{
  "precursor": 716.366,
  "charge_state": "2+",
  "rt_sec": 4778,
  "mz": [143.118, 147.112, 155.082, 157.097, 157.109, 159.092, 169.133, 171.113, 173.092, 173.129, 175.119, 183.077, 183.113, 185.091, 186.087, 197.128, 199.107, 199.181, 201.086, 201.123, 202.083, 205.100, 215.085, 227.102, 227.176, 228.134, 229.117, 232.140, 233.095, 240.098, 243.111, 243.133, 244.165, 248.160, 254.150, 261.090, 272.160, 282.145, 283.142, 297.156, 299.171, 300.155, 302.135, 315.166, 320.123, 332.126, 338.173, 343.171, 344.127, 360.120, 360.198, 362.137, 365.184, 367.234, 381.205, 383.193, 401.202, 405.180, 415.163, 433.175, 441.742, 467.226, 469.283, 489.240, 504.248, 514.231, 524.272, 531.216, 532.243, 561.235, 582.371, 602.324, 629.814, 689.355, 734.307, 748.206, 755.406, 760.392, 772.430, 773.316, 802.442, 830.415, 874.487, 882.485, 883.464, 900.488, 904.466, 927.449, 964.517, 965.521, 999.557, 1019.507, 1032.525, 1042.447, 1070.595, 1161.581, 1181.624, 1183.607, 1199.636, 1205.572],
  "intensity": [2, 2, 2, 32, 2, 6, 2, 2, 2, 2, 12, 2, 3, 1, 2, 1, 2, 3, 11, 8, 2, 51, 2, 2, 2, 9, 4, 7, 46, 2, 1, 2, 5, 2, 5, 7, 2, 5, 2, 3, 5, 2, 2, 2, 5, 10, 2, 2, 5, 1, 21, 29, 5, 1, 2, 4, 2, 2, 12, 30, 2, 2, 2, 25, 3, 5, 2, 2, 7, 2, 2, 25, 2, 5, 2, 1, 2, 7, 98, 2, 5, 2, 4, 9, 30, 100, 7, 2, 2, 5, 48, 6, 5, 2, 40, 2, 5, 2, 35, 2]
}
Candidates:
* TMEAVQGLLEQGR (confidence 99%)
Modified residues: none
Chemical formula: C59H102N18O21S
Cleavages seen: 10 of 12
Source protein: Fatty acid synthase (Fasn, P12785)
Protein positions: 430-442
Labelled peaks: y1 (175.12), y2 (232.14), y3 (360.20), y4 (489.24), y5 (602.32), y7 (772.43), y8 (900.49), y9 (999.56), y10 (1070.60), y11 (1199.64), b2 (233.10), b3 (362.14), b4 (433.18), b5 (532.24), y1-H2O (157.11), y3-NH3 (343.17), y7-NH3 (755.41), y8-H2O (882.49), y8-NH3 (883.46), y8-H2O²⁺ (441.74), y11-H2O (1181.62), b2-H2O (215.09), b3-H2O (344.13), b4-H2O (415.16), b5-H2O (514.23), a2 (205.10), a4 (405.18), a5 (504.25), int. AV-CO (143.12), int. AV (171.11), int. EA-CO (173.09), int. EA-H2O (183.08), int. QG (186.09), int. LL-CO (199.18), int. EA (201.09), int. LL (227.18), int. VQ (228.13), int. LE (243.13), int. ME (261.09), int. EAV-H2O (282.15), int. AVQ (299.17), int. EAV (300.16), int. MEA (332.13)

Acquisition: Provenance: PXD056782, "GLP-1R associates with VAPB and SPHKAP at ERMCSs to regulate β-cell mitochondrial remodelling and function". The sample was prepared from Rattus norvegicus. The study asks how the activated GLP-1 receptor in pancreatic beta cells links to mitochondrial remodelling. Anti-FLAG co-immunoprecipitates from rat INS-1 832/3 cells stably expressing SNAP/FLAG-tagged human GLP-1R were analysed by label-free LC-MS/MS to define receptor interactors under vehicle versus brief agonist stimulation. Proteolysis: trypsin. Mass spectrometer Q Exactive, fragmentation HCD.